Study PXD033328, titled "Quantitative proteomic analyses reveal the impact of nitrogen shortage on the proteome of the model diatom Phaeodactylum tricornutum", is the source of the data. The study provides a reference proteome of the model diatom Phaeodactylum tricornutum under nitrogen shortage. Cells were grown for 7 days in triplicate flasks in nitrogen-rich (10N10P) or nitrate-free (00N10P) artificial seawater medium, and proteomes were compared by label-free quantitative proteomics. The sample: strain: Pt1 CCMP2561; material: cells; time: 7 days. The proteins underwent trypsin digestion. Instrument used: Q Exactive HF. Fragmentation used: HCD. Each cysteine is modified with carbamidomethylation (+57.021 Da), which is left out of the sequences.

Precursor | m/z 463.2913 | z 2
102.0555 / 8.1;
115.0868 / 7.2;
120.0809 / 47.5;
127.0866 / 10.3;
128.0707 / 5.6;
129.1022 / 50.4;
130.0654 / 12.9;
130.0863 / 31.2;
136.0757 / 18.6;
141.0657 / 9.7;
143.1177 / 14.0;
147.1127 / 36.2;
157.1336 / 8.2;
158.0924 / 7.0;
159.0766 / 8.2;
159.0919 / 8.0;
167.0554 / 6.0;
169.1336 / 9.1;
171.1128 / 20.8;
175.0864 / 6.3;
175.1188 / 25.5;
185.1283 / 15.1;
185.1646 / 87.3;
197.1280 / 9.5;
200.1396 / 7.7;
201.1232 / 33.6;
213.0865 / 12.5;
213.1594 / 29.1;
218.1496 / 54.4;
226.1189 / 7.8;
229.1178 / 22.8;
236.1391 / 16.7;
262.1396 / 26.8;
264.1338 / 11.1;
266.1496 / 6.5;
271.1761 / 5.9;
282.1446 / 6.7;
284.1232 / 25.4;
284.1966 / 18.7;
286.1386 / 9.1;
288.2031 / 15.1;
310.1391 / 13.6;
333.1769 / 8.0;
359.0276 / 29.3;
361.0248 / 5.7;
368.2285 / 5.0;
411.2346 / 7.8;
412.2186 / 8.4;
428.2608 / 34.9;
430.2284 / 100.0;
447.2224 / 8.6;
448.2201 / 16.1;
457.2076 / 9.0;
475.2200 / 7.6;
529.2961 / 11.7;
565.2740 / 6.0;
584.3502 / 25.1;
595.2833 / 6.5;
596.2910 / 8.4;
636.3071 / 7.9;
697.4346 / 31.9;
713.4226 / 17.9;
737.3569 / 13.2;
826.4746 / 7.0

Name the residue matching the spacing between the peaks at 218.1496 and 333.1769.
Gap: 115.0273 | Match: aspartate (D) | Residue mass: 115.0269

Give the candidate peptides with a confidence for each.
IVALVPDAK
Chance of being right: 0.99

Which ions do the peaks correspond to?
y1 147.1127, y2 218.1496, y3 333.1769, y4 430.2284, y5 529.2961, y7 713.4226, b2 213.1594, b3 284.1966, y1-H2O 129.1022, y1-NH3 130.0863, y2-H2O 200.1396, y2-NH3 201.1232, y4-H2O 412.2186, a2 185.1646, internal-PDA 284.1232

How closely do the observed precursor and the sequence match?
Theory gives m/z 463.2895; the error is then +3.9 ppm.

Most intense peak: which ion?
Ion y4 is the peak at m/z 430.2284: the last 4 residues (PDAK), charge 1+.

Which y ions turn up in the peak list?
y1, y2, y3, y4, y5 and y7.